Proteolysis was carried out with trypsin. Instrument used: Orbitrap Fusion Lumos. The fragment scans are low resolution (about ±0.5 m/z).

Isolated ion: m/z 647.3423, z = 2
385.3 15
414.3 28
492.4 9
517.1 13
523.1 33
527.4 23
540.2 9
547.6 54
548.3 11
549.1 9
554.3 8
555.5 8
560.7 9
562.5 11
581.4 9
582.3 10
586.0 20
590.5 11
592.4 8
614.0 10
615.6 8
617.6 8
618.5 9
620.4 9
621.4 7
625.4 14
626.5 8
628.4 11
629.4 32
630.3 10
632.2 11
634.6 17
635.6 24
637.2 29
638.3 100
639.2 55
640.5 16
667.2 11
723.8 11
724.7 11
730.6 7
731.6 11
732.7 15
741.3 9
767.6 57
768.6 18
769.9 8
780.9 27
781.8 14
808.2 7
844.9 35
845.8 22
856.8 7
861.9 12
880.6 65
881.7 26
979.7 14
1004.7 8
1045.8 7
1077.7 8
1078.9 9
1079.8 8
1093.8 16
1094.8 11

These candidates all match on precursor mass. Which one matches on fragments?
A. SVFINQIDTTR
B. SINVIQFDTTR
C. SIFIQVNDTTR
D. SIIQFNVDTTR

B fits best. Matching b and y ions: 2 for A, 9 for B, 3 for C and 3 for D.

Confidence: confident
Peak assignments: 638.3: p-H2O(2+) | 880.6: y7 | 767.6: y6 | 547.6: y9(2+) | 414.3: b4 | 881.7: y7 iso1 | 527.4: b5 | 768.6: y6 iso1 | 1093.8: y9 | 979.7: y8 | 1094.8: y9 iso1 | 492.4: y4